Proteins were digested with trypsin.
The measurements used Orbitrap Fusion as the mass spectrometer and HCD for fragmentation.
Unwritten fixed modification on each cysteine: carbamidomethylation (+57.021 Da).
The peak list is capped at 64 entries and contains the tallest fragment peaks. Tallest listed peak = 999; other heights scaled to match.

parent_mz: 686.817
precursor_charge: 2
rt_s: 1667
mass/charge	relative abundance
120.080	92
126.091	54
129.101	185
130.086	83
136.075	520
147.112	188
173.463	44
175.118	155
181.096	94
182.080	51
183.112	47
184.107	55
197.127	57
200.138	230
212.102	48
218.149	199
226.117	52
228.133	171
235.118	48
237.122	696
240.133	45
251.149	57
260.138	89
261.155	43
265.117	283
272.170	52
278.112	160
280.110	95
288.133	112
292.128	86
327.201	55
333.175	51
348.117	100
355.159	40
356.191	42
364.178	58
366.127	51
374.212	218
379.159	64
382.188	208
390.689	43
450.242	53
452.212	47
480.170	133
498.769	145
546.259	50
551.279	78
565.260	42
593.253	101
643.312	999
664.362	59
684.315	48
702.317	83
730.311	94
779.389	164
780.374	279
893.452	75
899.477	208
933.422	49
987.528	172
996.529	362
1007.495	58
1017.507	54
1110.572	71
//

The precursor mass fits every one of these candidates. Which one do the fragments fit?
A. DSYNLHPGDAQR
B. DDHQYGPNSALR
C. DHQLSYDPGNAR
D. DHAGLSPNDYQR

Option A, DSYNLHPGDAQR. b and y ions matched in the spectrum: 12 for A, 1 for B, 1 for C and 1 for D.

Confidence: very high, 99%
Labelled peaks: 136.075 (imm Y), 175.118 (y1), 348.117 (b3-H2O), 366.127 (b3), 374.212 (y3), 390.689 (y7(2+)), 480.170 (b4), 546.259 (y5), 565.260 (a5), 593.253 (b5), 643.312 (y6), 702.317 (a6), 730.311 (b6), 780.374 (y7), 893.452 (y8), 1007.495 (y9)